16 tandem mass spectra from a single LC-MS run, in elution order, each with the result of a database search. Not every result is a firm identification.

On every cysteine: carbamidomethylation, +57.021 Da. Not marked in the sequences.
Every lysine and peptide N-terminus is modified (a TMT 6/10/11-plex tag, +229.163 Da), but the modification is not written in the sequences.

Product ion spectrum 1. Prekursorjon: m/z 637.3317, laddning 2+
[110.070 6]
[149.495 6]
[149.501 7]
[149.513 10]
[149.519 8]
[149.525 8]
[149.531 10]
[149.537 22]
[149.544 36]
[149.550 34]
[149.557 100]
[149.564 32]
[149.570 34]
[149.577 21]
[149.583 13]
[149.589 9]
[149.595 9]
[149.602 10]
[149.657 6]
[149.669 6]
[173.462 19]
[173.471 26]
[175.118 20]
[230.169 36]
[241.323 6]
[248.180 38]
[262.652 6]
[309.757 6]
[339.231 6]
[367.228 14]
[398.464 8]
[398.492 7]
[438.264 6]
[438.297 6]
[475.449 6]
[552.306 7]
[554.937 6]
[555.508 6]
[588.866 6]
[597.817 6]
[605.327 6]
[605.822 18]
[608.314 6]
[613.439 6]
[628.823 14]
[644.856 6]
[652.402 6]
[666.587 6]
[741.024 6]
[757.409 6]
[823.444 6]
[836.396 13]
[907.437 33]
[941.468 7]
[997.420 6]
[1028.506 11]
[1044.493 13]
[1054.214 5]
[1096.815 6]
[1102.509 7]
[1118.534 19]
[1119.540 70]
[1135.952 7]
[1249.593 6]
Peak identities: -
Top hit: unidentified

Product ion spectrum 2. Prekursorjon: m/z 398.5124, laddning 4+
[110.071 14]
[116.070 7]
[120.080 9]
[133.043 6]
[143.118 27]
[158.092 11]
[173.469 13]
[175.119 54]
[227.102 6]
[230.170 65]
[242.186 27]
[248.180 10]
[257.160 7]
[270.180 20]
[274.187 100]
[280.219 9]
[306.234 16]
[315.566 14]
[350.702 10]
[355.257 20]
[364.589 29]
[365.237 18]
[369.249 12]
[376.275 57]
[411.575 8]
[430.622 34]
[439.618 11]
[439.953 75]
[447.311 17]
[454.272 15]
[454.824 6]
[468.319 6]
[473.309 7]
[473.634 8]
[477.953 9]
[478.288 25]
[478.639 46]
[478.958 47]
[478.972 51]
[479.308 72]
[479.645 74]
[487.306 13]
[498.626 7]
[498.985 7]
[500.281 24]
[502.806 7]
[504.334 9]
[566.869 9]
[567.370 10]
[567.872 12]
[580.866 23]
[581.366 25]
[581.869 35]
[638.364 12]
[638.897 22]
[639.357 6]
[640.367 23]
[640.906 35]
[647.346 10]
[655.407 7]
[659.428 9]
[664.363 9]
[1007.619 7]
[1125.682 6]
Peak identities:
y1 +R 175.119
y2 +V 274.187
y4 +PE 500.281
y5 +F 647.346
y6++ +K 502.806
b2+++ +KK 315.566
b3+++ +F 364.589
b5++ +PE 659.428
b5+++ 439.953
y1-NH3 158.092
y2-NH3 257.160
Imm-F 120.080
whole tag 230.170
Top hit: KKFPEVR
Conf.: more likely than not, 80%

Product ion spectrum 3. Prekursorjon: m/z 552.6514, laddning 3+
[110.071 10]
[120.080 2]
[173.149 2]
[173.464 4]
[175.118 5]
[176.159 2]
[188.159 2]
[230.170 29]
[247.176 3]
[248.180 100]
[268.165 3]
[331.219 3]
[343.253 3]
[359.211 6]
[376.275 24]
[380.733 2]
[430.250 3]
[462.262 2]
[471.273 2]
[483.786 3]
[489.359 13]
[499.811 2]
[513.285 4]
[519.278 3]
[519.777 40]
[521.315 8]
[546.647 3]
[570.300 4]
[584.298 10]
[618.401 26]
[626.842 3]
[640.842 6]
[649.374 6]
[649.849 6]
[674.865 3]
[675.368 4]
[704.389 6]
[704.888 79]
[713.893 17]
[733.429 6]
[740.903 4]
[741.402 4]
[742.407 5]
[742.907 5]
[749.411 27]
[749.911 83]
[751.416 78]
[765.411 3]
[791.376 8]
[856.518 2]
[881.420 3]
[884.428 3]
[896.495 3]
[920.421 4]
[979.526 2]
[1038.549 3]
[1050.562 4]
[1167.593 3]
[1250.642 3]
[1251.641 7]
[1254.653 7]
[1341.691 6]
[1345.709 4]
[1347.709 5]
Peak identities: -
Top hit: not identified

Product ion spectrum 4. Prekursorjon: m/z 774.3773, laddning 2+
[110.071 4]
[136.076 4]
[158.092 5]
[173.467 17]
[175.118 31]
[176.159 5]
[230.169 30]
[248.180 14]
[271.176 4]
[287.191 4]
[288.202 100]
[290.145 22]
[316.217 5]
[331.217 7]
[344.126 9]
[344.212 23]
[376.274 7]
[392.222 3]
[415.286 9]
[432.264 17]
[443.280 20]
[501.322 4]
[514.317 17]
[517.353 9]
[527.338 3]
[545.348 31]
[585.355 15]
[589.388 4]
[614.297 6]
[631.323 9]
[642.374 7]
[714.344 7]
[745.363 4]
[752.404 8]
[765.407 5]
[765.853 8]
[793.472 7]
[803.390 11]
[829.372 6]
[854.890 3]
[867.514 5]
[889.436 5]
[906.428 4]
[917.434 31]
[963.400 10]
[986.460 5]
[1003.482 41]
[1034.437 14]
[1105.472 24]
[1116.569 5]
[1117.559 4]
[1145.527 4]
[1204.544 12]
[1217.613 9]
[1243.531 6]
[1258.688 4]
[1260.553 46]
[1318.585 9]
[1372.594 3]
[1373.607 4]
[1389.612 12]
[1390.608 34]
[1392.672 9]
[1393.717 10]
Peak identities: -
Top hit: unassigned
A peptide near this m/z would explain some peaks: TTIPPQYLDDR (2+), giving y1 175.118, y2 290.145, b2 432.264, b3 545.348, b6 867.514, y7 906.428, y8 1003.482, y9 1116.569, y10 1217.613, b9 1258.688

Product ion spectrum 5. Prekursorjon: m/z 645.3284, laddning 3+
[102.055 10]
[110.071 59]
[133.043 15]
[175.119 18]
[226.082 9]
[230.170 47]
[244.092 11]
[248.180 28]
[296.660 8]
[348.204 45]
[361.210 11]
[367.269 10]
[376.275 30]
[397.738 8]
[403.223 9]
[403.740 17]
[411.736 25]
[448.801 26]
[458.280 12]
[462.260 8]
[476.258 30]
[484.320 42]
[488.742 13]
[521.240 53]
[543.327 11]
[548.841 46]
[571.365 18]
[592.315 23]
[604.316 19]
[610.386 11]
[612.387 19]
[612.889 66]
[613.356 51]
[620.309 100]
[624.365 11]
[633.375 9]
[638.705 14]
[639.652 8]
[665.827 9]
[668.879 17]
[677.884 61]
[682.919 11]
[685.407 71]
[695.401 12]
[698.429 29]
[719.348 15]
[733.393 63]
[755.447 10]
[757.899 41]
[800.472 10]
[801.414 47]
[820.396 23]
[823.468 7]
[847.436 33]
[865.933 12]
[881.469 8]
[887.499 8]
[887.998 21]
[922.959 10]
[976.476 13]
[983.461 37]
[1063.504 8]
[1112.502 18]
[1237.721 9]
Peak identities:
y1 +R 175.119
y5 604.316
y6 +D 719.348
y7 +T 820.396
y8 +Y 983.461
y9 +E 1112.502
b2 +DL 458.280
b3 +I 571.365
b4 +N 685.407
b5++ +H 411.736
b6++ +E 476.258
b9++ +YTD 665.827
b5-NH3++ 403.223
parent-NH3+++ 639.652
Imm-E 102.055
Imm-H 110.071
whole tag 230.170
Top hit: DLINHEYTDMAINR
Conf.: highly likely, 90%
Mods: only the fixed ones
Molecular formula: C80[13C]4H133N22[15N]O27S
Intensity explained: 28%
Order not shown by the fragments: D1-L2, M10-N13

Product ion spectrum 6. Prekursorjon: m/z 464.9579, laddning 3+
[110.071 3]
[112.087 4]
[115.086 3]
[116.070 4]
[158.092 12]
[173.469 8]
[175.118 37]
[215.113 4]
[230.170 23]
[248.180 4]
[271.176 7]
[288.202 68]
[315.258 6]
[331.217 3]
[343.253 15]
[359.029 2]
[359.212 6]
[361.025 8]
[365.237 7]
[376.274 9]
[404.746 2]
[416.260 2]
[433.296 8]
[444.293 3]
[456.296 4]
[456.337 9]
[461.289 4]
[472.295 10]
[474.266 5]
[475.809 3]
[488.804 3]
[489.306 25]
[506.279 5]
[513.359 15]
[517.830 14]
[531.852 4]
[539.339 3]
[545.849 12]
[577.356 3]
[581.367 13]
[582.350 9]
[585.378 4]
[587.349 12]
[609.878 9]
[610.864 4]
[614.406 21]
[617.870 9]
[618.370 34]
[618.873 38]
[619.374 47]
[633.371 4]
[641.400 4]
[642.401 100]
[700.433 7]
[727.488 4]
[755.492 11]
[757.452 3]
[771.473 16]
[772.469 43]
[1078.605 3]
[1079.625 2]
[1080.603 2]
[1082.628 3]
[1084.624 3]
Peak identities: -
Top hit: not identified

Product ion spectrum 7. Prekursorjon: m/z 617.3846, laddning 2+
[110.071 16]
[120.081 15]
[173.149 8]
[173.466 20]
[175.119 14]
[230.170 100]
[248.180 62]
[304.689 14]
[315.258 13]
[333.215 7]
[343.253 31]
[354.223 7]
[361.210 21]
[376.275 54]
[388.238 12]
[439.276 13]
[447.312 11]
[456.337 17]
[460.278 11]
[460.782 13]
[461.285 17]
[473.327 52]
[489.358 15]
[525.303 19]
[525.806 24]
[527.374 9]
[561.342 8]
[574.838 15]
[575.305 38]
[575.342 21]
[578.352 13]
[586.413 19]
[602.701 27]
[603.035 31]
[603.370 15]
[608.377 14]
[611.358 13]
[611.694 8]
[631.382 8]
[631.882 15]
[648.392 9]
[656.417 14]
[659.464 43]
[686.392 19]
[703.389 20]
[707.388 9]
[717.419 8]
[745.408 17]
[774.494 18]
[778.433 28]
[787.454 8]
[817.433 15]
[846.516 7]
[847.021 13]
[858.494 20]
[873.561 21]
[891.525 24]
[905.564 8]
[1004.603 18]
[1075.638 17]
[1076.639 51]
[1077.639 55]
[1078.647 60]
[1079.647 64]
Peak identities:
y1 +K 376.275
y2 +A 447.312
y3 +M 578.352
y4 +E 707.388
y5 +A 778.433
b1 +L 343.253
b2 +I 456.337
b3 +A 527.374
b4 +E 656.417
b5 +M 787.454
b6 +A 858.494
a1 315.258
parent-H2O++ 608.377
whole tag 230.170
Top hit: LIAEMAK
Conf.: highly likely, 85%
Mods: only the fixed ones
Molecular formula: C50[13C]8H102N10[15N]2O14S
Intensity explained: 24%
Order not shown by the fragments: none

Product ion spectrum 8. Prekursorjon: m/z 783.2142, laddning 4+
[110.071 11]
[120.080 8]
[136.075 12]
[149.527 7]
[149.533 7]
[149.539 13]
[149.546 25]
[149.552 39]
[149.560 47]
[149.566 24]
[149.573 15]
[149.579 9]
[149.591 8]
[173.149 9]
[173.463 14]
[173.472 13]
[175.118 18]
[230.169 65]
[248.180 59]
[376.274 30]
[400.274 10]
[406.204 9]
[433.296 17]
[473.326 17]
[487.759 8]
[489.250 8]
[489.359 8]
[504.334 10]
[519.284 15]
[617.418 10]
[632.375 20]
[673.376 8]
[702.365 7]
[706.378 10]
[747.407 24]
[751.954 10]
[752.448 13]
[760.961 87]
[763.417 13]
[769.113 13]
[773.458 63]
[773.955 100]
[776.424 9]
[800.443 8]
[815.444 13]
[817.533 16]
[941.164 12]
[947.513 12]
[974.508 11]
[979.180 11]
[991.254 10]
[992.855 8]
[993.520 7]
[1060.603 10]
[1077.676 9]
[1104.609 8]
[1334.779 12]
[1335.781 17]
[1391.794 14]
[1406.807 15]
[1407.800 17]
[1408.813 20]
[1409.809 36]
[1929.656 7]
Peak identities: -
Top hit: unassigned

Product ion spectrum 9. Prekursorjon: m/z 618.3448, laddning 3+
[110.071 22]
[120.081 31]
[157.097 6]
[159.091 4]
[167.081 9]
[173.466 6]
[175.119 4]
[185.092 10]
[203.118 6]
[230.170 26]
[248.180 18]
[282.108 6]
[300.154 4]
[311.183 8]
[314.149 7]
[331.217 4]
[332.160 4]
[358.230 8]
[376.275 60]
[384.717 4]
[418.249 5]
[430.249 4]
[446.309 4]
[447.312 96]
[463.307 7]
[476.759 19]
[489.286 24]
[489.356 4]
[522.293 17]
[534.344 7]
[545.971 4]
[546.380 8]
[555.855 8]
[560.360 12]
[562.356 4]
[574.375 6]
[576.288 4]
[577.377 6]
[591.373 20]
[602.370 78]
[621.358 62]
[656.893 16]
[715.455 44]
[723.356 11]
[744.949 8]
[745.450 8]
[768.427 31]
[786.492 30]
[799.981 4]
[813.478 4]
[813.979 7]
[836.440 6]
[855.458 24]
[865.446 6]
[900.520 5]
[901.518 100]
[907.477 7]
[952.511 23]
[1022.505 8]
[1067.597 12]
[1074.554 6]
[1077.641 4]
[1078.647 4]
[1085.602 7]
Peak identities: -
Top hit: none found

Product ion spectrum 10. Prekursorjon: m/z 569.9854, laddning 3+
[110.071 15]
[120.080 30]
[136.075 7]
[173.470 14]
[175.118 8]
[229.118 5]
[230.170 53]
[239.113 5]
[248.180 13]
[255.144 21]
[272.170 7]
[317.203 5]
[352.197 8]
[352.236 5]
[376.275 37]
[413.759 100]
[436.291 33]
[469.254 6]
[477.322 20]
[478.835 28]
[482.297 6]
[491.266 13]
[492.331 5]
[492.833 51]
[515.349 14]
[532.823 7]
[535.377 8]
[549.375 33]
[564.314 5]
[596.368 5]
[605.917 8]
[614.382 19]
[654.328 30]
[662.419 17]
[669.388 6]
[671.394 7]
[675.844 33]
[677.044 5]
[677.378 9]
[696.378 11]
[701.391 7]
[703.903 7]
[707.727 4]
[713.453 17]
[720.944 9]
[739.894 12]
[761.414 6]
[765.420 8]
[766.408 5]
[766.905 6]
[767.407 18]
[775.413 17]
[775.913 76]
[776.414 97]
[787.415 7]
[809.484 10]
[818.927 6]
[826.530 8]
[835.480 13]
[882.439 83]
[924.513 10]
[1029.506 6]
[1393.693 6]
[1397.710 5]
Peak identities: -
Top hit: no reliable match

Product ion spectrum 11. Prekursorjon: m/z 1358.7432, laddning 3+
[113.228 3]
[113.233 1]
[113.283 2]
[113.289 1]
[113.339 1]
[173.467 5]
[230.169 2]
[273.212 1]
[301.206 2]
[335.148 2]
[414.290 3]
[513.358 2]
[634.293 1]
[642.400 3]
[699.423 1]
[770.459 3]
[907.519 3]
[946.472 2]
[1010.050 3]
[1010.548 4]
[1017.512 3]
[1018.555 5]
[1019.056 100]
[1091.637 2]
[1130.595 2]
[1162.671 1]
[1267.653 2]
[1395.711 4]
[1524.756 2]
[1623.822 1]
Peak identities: -
Top hit: no reliable match

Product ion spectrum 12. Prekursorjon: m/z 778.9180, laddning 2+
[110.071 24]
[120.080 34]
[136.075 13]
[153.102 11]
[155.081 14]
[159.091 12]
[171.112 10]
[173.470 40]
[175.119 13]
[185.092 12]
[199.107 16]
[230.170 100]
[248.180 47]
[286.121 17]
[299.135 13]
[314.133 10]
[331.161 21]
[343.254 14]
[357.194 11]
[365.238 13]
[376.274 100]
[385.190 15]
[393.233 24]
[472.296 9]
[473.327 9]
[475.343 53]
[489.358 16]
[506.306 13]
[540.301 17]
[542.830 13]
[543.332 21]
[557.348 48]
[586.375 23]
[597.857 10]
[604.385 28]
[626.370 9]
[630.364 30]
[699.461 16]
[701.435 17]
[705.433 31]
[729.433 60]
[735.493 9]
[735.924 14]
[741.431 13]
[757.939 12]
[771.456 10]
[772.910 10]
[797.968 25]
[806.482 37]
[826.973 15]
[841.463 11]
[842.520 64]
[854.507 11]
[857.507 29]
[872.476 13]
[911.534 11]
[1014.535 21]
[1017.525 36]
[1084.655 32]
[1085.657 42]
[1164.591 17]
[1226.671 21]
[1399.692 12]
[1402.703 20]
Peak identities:
y1 +K 376.274
y3 +SY 626.370
y6 +PYM 1017.525
y7 +F 1164.591
b1 +Y 393.233
b2 +F 540.301
a1 365.238
Imm-F 120.080
Imm-Y 136.075
whole tag 230.170
Top hit: YFPYMSYK
Conf.: less likely, 35%

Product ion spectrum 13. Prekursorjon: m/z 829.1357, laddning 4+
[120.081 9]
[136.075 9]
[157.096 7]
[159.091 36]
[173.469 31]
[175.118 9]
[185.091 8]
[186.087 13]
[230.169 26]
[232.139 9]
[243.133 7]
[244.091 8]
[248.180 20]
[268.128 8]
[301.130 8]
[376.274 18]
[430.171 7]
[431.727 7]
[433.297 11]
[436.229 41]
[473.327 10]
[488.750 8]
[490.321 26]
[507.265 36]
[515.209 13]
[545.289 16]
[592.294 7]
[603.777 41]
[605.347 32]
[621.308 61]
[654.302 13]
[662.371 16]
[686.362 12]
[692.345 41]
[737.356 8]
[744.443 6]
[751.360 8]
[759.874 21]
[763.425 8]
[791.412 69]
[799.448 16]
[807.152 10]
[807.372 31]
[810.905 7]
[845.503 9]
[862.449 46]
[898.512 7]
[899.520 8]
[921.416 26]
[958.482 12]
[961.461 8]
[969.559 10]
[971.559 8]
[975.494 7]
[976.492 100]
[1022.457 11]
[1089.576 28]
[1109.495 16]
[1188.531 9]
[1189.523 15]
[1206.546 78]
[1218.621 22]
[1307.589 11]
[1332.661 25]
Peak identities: -
Top hit: no confident match

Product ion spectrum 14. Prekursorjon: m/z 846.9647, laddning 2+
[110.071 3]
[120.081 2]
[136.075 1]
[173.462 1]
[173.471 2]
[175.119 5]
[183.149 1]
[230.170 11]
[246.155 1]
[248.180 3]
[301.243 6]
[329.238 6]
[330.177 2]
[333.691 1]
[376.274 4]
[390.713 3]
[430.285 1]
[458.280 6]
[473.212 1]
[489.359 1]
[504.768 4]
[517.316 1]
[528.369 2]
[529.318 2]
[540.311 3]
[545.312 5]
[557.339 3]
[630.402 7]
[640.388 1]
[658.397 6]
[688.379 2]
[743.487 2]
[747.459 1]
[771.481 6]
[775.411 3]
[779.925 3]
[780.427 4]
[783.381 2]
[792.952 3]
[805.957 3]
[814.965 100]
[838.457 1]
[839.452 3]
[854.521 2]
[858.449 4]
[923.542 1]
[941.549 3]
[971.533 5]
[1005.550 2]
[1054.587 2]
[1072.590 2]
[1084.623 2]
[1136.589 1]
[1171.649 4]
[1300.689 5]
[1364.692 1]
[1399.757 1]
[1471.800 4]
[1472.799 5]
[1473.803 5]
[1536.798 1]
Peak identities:
y1 +R 175.119
y2 +A 246.155
y5 +PLT 557.339
y6 +M 688.379
y7 +S 775.411
y12 1364.692
b1 +V 329.238
b2 +E 458.280
b3 +S 545.312
b4 +I 658.397
b5 +L 771.481
b7 +M[+15.9949]S 1005.550
b8 +M 1136.589
y3-NH3 330.177
y5-NH3 540.311
y8-CH4SO 858.449
y9-CH4SO 971.533
y10-CH4SO 1084.623
y11-CH4SO 1171.649
y12-CH4SO 1300.689
b4-H2O 640.388
b6-CH4SO 854.521
b7-CH4SO 941.549
b8-CH4SO 1072.590
a1 301.243
a2 430.285
a3 517.316
a4 630.402
a5 743.487
parent-CH4SO++ 814.965
parent-NH3++ 838.457
whole tag 230.170
Top hit: VESILM[+15.9949]SMPLTAR
Conf.: almost certain, 99%
Mods: oxidation on M6
Molecular formula: C70[13C]4H130N17[15N]O22S2
Intensity explained: 75%
Order not shown by the fragments: P9-T11

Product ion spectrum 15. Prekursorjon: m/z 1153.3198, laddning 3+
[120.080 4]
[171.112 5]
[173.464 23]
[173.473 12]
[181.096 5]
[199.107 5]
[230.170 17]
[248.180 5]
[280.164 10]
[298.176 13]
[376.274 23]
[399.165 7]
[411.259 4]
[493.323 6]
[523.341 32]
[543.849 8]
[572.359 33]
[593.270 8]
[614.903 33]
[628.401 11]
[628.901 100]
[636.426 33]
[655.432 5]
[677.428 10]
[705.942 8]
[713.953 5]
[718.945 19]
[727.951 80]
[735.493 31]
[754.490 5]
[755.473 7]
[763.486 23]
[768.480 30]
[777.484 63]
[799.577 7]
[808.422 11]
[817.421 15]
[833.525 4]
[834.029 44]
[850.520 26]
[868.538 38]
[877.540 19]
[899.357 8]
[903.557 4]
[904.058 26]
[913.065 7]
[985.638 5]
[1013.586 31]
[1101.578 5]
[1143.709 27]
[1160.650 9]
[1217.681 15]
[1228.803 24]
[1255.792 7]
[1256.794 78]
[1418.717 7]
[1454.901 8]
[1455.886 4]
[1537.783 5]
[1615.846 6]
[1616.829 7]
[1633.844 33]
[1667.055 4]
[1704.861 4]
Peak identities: -
Top hit: no reliable match

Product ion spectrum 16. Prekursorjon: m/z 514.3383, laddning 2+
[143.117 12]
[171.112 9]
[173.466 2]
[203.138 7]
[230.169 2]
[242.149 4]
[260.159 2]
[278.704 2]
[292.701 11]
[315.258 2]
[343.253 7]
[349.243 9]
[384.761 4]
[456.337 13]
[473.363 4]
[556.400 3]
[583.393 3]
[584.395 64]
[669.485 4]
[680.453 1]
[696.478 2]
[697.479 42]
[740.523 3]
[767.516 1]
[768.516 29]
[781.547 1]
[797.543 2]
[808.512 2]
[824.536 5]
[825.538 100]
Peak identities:
y2 +LA 203.138
y3 +G 260.159
b1 +L 343.253
b2 +L 456.337
b3 +Q 584.395
b4 +L 697.479
b5 +A 768.516
b6 +G 825.538
y3-H2O 242.149
b4-NH3 680.453
b6-NH3 808.512
a1 315.258
a3 556.400
a4 669.485
a5 740.523
a6 797.543
int. GL-CO 143.117
int. GL 171.112
whole tag 230.169
Top hit: LLQLAGLA
Conf.: highly likely, 90%
Mods: only the fixed ones
Molecular formula: C45[13C]4H87N10[15N]O12
Intensity explained: 88%
Order not shown by the fragments: L7-A8

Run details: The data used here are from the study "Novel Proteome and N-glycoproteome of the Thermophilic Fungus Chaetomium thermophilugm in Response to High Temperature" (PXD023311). The analysed material came from Thermochaetoides thermophila. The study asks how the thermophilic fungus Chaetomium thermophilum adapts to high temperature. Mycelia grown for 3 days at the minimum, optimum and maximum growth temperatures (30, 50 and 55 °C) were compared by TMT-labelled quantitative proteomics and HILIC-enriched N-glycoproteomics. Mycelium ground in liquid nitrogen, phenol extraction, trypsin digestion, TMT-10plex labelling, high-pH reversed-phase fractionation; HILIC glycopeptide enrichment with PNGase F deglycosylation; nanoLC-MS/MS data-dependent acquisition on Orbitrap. The sample: strain: CGMCC 3.17990; material: mycelium; medium: CCM medium; time: 3 days growth; temperature: 30, 50 and 55 °C mixed in one TMT set; fraction: 12. The digesting enzyme was trypsin. Mass spectrometer Q Exactive Plus, fragmentation HCD.